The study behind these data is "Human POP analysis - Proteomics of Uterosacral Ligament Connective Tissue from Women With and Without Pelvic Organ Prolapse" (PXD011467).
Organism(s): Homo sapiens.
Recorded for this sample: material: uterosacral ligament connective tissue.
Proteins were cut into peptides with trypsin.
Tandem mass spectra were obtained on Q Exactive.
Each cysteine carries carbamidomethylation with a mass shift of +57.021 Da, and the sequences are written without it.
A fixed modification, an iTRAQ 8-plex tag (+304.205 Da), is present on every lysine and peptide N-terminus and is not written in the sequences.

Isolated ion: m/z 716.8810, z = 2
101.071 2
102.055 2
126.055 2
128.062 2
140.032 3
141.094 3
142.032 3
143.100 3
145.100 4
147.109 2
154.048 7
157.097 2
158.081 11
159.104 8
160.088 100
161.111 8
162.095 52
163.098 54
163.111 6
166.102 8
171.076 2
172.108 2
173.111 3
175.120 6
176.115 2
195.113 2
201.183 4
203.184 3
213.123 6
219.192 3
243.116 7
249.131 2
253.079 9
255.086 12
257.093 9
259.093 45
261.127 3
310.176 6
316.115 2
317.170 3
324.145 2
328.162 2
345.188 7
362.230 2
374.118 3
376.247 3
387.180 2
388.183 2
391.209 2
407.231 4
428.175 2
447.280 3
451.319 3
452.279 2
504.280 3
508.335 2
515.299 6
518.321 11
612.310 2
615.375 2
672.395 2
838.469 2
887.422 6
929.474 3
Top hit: AAAPGPCPPPPP
Conf.: highly likely
PTMs: only the fixed ones
Theoretical neutral mass: 1431.7487 Da
Explained intensity: 9%
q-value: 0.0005
Source protein: Transmembrane glycoprotein NMB (GPNMB, Q14956)
Residues: 317-328
Neutral mass: 1431.747 Da
Interpreted peaks: b3 at 518.32, y3 at 310.18, y2 at 213.12, y4 at 407.23, b1 at 376.25, b2 at 447.28, y5 at 504.28, b7 at 929.47, b5 at 672.40, y2-H2O at 195.11, b4 at 615.38